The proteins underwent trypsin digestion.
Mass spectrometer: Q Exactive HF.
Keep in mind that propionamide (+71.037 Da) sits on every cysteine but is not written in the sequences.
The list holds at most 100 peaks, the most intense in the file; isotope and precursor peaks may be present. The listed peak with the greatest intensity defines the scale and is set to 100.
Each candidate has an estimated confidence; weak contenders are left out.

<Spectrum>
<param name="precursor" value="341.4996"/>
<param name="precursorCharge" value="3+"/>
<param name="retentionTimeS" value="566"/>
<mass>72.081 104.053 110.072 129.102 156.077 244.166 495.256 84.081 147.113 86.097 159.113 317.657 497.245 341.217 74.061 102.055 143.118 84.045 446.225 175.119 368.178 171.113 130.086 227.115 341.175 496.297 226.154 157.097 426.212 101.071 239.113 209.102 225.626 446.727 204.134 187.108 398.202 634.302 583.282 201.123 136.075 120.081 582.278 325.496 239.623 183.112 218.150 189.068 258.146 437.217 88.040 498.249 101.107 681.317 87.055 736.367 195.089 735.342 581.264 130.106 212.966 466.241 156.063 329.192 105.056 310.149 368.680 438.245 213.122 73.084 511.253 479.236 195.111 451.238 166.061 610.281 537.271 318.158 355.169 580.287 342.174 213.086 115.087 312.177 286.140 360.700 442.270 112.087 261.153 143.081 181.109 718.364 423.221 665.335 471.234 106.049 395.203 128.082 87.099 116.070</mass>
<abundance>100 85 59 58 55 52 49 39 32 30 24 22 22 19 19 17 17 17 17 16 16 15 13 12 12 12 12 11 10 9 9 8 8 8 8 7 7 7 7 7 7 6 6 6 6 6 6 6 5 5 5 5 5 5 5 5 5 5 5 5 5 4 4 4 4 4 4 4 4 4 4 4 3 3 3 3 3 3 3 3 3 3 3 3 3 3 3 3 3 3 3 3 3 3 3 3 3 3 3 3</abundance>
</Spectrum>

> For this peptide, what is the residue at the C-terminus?
Histidine, written H.

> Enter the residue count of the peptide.
Its length is 10 residues.

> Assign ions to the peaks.
156.077 y1, 227.115 y2, 355.169 y3, 426.212 y4, 497.245 y5, 634.302 y6, 317.657 y6++, 735.342 y7, 368.178 y7++, 446.225 y9++, 189.068 b2, 209.102 y2-H2O, 437.217 y9-H2O++, 258.146 internal GVT, 310.149 internal THA, 342.174 internal AAQA, 395.203 internal GVTH, 72.081 Imm-V, 74.061 Imm-T, 84.045 Imm-Q-NH3, 101.071 Imm-Q, 104.053 Imm-M, 110.072 Imm-H, 73.084 Imm-V isotope, 105.056 Imm-M isotope, 318.158 y6++ isotope, 368.680 y7++ isotope, 446.727 y9++ isotope, 498.249 y5 isotope

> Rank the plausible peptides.
MGVTHAAQAH [0.99]

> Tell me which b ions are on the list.
b2.

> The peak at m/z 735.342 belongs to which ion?
Ion y7 is the peak at m/z 735.342: the last 7 residues (THAAQAH), charge 1+.

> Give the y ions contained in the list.
y1, y2, y3, y4, y5, y6, y7 and y9.

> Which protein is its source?
Sarcosine dehydrogenase (SARDH, E1BB28), residues 894 to 903.